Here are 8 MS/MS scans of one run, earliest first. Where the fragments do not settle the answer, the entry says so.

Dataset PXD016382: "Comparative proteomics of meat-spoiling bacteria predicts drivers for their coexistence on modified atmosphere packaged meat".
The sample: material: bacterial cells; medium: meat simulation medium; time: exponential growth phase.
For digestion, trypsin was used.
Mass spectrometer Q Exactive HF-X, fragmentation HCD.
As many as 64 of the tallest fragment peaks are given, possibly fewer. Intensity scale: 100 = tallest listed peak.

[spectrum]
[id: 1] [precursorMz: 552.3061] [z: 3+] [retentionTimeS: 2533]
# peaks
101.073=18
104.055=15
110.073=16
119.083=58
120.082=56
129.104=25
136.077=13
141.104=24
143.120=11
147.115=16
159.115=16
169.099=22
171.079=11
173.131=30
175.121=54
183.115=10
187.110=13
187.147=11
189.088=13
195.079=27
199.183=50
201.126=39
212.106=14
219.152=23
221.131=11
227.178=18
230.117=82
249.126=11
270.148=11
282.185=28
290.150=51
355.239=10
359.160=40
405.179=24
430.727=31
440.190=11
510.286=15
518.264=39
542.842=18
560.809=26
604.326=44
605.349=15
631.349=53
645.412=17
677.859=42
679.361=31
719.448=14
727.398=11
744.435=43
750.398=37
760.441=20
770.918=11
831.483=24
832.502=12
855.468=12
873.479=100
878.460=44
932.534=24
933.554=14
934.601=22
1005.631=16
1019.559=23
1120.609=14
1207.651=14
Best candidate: LSVFSTSTADQTIKR with an M+1 precursor (very strong)
Molecular formula: C71H120N20O25
Intensity explained: 31%
Observed mass: 1653.896 Da (M+1 peak)
Ions assigned: 175.121 y1 | 645.412 y5 | 760.441 y6 | 831.483 y7 | 932.534 y8 | 1019.559 y9 | 510.286 y9 2+ | 1120.609 y10 | 560.809 y10 2+ | 1207.651 y11 | 604.326 y11 2+ | 677.859 y12 2+ | 727.398 y13 2+ | 770.918 y14 2+ | 201.126 b2 | 183.115 b2-H2O | 282.185 b3-H2O | 173.131 a2 | 101.073 immonium Q | 120.082 immonium F

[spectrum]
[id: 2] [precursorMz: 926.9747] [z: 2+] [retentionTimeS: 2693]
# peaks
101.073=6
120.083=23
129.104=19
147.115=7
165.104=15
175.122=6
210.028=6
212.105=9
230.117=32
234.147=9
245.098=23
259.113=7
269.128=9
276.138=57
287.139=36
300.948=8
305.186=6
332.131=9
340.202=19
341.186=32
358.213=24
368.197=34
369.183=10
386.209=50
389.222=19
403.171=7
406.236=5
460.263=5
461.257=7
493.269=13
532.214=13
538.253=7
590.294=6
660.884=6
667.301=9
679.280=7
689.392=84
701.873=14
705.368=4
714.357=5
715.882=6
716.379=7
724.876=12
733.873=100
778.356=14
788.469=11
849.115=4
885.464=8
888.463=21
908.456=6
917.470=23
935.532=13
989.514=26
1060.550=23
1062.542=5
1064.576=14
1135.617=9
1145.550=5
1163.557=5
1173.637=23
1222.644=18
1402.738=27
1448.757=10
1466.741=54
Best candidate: QTGVPM[Oxidation]SAEFVPVSTASK with an M+1 precursor (strong)
Molecular formula: C80H130N20O28S
Intensity explained: 65%
Observed mass: 1851.935 Da (M+1 peak)
Ions assigned: 147.115 y1 | 234.147 y2 | 305.186 y3 | 406.236 y4 | 493.269 y5 | 689.392 y7 | 788.469 y8 | 935.532 y9 | 1064.576 y10 | 1135.617 y11 | 1222.644 y12 | 1466.741 y14 | 733.873 y14 2+ | 230.117 b2 | 287.139 b3 | 386.209 b4 | 1163.557 b11 | 129.104 y1-H2O | 1402.738 y14-CH4SO | 701.873 y14-CH4SO 2+ | 212.105 b2-H2O | 269.128 b3-H2O | 368.197 b4-H2O | 369.183 b4-NH3 | 1145.550 b11-H2O | 101.073 a1 | 358.213 a4 | 917.470 parent-H2O 2+ | 245.098 int PM[Oxidation] | 332.131 int PM[Oxidation]S | 403.171 int PM[Oxidation]SA | 532.214 int PM[Oxidation]SAE | 679.280 int PM[Oxidation]SAEF | 120.083 immonium F

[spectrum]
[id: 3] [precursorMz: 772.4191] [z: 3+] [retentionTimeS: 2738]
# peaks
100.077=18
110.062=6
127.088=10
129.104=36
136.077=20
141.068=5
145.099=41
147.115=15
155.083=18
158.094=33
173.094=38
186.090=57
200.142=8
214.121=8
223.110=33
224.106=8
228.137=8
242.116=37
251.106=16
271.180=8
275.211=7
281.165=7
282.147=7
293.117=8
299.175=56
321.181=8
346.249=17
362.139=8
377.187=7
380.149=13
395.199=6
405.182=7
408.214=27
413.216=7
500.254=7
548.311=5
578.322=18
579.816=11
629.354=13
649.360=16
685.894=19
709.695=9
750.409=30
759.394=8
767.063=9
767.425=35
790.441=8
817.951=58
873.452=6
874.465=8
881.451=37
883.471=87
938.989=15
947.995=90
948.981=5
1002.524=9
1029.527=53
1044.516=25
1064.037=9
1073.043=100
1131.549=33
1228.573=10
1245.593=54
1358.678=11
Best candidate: VNNIDLKPASEFITENKPER with an M+1 precursor (very weak)
Observed mass: 2314.235 Da (M+1 peak)
Ions assigned: 873.452 y7 | 759.394 y13 2+ | 214.121 b2 | 158.094 y1-NH3 | 1245.593 y10-NH3 | 948.981 b17-NH3 2+

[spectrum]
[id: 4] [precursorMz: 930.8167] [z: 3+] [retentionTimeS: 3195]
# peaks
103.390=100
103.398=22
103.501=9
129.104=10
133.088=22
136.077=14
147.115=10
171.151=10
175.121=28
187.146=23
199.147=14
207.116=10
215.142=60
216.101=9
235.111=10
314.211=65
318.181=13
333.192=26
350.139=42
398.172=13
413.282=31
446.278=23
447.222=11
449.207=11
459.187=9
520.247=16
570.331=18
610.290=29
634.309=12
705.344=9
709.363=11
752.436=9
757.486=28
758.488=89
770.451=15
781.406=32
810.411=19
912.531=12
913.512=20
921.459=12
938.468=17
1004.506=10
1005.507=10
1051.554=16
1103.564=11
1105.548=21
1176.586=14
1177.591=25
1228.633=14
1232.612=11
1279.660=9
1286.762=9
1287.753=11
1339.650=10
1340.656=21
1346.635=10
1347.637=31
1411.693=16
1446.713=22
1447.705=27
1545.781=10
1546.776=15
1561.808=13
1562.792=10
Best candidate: DKNIVTVSQNEPGQDLLQTVYENGK with an M+1 precursor (very strong)
Molecular formula: C119H193N33O44
Intensity explained: 29%
Observed mass: 2789.428 Da (M+1 peak)
Ions assigned: 147.115 y1 | 318.181 y3 | 447.222 y4 | 610.290 y5 | 709.363 y6 | 810.411 y7 | 938.468 y8 | 1051.554 y9 | 1279.660 y11 | 1561.808 y14 | 781.406 y14 2+ | 570.331 b5 | 770.451 b7 | 1228.633 b11 | 129.104 y1-H2O | 752.436 b7-H2O | 314.211 int IVT | 398.172 int NEPG | 413.282 int IVTV | 459.187 int SQNE | 136.077 immonium Y

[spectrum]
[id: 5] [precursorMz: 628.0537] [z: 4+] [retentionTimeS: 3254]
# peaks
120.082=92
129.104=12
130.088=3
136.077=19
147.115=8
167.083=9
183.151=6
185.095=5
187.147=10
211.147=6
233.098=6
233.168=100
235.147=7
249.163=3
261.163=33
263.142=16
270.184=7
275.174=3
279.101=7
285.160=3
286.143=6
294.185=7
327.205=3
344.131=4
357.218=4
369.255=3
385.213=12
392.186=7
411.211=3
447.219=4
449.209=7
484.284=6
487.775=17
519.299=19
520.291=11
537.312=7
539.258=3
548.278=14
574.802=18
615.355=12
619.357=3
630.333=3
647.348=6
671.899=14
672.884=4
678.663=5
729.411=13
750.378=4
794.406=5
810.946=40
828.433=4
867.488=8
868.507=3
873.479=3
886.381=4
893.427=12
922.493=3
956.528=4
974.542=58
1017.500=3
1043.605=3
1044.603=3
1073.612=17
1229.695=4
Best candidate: EMTLNDGHTFVDPEKIEEEFK with an M+1 precursor (strong)
Molecular formula: C110H166N26O39S
Intensity explained: 22%
Organism: Leuconostoc gelidum
Observed mass: 2508.186 Da (M+1 peak)
Ions assigned: 147.115 y1 | 294.185 y2 | 794.406 y6 | 922.493 y7 | 574.802 y9 2+ | 678.663 y17 3+ | 129.104 y1-H2O | 130.088 y1-NH3 | 344.131 b3-H2O | 233.098 a2 | 120.082 immonium F

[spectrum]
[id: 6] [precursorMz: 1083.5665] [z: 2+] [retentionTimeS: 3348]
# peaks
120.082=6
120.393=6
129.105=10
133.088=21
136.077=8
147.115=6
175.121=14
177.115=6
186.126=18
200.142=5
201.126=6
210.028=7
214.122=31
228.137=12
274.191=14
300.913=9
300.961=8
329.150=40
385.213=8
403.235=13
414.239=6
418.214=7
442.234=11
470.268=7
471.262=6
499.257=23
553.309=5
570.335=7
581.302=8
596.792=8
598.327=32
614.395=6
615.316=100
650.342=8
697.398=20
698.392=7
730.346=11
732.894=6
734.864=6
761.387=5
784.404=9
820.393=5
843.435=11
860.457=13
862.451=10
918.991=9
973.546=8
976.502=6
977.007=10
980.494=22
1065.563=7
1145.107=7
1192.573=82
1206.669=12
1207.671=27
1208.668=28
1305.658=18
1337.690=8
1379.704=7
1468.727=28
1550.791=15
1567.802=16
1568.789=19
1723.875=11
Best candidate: NVDIGVVYLPDHLDPDEVR with an M+1 precursor (very strong)
Molecular formula: C96H149N25O32
Intensity explained: 71%
Observed mass: 2165.118 Da (M+1 peak)
Ions assigned: 175.121 y1 | 274.191 y2 | 403.235 y3 | 615.316 y5 | 730.346 y6 | 843.435 y7 | 980.494 y8 | 1192.573 y10 | 596.792 y10 2+ | 1305.658 y11 | 1468.727 y12 | 734.864 y12 2+ | 1567.802 y13 | 784.404 y13 2+ | 1723.875 y15 | 862.451 y15 2+ | 918.991 y16 2+ | 976.502 y17 2+ | 214.122 b2 | 329.150 b3 | 442.234 b4 | 499.257 b5 | 598.327 b6 | 697.398 b7 | 860.457 b8 | 973.546 b9 | 1550.791 b14 | 581.302 b6-NH3 | 186.126 a2 | 414.239 a4 | 471.262 a5 | 570.335 a6 | 385.213 int VDIG | 136.077 immonium Y | 977.007 y17 2+ isotope

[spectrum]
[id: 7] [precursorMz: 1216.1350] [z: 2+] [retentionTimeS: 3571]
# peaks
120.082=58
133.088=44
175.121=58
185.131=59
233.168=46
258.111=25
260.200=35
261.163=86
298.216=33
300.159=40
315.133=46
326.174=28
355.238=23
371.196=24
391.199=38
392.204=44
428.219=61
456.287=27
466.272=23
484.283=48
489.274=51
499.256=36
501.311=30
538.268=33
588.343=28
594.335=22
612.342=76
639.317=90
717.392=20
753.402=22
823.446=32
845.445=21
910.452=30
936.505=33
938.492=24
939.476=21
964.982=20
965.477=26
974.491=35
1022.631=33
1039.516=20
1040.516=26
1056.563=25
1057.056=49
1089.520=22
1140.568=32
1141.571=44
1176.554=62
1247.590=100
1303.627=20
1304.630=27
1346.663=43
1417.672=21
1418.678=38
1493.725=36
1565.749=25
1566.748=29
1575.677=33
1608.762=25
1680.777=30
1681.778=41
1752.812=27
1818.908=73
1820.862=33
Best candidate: ALLGEQPLDFVASDEQEVNDLK with an M+1 precursor (strong)
Molecular formula: C106H168N26O39
Intensity explained: 47%
Organism: Leuconostoc gasicomitatum
Observed mass: 2430.255 Da (M+1 peak)
Ions assigned: 260.200 y2 | 489.274 y4 | 588.343 y5 | 717.392 y6 | 845.445 y7 | 974.491 y8 | 1089.520 y9 | 1176.554 y10 | 1247.590 y11 | 1346.663 y12 | 1493.725 y13 | 1608.762 y14 | 1818.908 y16 | 185.131 b2 | 298.216 b3 | 355.238 b4 | 484.283 b5 | 612.342 b6 | 964.982 y17-H2O 2+ | 965.477 y17-NH3 2+ | 466.272 b5-H2O | 594.335 b6-H2O | 456.287 a5 | 300.159 int LGE | 315.133 int GEQ | 326.174 int PLD | 428.219 int LGEQ | 120.082 immonium F

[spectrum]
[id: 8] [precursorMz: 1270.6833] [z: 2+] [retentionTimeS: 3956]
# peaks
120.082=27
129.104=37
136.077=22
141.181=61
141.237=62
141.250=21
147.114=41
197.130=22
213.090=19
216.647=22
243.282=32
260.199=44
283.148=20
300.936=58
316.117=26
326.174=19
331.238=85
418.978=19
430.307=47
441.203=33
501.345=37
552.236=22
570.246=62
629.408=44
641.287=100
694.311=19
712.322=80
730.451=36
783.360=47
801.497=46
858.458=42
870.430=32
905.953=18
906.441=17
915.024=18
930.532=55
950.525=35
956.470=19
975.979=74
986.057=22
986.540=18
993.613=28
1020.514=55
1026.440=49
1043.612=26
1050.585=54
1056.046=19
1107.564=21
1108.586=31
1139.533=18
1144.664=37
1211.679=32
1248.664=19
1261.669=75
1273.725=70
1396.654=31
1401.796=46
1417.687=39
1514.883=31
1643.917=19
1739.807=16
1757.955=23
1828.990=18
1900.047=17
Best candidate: [Delta:H(2)C(2)]-EGLDEAAANELKETLEATGAAVALK (strong)
Intensity explained: 73%
Organism: Leuconostoc gelidum
Observed mass: 2539.352 Da
Ions assigned: 147.114 y1 | 260.199 y2 | 331.238 y3 | 430.307 y4 | 501.345 y5 | 629.408 y7 | 730.451 y8 | 801.497 y9 | 930.532 y10 | 1043.612 y11 | 1144.664 y12 | 1273.725 y13 | 1401.796 y14 | 1514.883 y15 | 1643.917 y16 | 1757.955 y17 | 1828.990 y18 | 915.024 y18 2+ | 1900.047 y19 | 950.525 y19 2+ | 986.057 y20 2+ | 1050.585 y21 2+ | 213.090 b2 | 326.174 b3 | 441.203 b4 | 570.246 b5 | 641.287 b6 | 712.322 b7 | 783.360 b8 | 1026.440 b10 | 1139.533 b11 | 1396.654 b13 | 1739.807 b16 | 870.430 b16 2+ | 905.953 b17 2+ | 956.470 b18 2+ | 1020.514 b20 2+ | 129.104 y1-H2O | 552.236 b5-H2O | 694.311 b7-H2O | 975.979 b19-H2O 2+ | 1261.669 parent-H2O 2+ | 316.117 int DEA